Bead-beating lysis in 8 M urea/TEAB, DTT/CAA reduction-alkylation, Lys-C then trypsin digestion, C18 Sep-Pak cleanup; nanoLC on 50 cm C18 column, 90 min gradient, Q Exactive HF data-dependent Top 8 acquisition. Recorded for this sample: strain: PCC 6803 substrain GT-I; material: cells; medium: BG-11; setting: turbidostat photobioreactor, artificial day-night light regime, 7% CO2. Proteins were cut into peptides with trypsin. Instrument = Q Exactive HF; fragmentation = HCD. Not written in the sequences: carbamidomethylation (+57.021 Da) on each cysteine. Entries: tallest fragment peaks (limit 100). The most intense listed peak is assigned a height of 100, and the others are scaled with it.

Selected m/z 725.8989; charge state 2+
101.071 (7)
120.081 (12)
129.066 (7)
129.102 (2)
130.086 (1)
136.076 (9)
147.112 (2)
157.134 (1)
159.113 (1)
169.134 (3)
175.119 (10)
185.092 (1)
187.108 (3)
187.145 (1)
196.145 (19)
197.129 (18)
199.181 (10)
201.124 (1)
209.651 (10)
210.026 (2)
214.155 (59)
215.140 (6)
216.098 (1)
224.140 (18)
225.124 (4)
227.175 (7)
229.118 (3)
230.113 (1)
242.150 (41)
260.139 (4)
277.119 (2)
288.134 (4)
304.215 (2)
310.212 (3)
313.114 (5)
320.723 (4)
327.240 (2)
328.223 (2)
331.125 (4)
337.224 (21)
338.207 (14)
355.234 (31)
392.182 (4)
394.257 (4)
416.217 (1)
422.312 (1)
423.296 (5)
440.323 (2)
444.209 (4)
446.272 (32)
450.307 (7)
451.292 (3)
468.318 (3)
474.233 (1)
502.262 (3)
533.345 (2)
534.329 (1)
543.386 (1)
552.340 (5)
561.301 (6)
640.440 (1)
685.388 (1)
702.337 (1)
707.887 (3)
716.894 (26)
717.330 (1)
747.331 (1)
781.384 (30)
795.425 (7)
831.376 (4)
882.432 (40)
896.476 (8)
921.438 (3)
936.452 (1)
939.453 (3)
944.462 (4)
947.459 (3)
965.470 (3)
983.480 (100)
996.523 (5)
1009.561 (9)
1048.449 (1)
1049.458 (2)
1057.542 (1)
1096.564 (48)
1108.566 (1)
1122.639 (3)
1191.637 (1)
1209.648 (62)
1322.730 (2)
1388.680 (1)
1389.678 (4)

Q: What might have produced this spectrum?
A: QILITTGYDGTIR (very high)

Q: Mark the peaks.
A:
101.07,a1
136.08,immonium Y
175.12,y1
187.15,internal-IT-CO
197.13,internal-IT-H2O
199.18,internal-IL-CO
214.16,a2
215.14,internal-IT
224.14,b2-H2O
225.12,b2-NH3
227.18,internal-IL
242.15,b2
310.21,internal-LIT-H2O
327.24,a3
328.22,internal-LIT
337.22,b3-H2O
338.21,b3-NH3
355.23,b3
440.32,a4
446.27,y4
450.31,b4-H2O
451.29,b4-NH3
468.32,b4
552.34,b5-NH3
561.30,y5
716.89,prec-H2O^2
781.38,y7
882.43,y8
965.47,y9-H2O
983.48,y9
1096.56,y10
1191.64,y11-H2O
1209.65,y11
1322.73,y12

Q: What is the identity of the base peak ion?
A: The peak at m/z 983.480 comes from y9, that is, the last 9 residues (TTGYDGTIR), charge 1+.

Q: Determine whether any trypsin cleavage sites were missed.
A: No missed cleavages.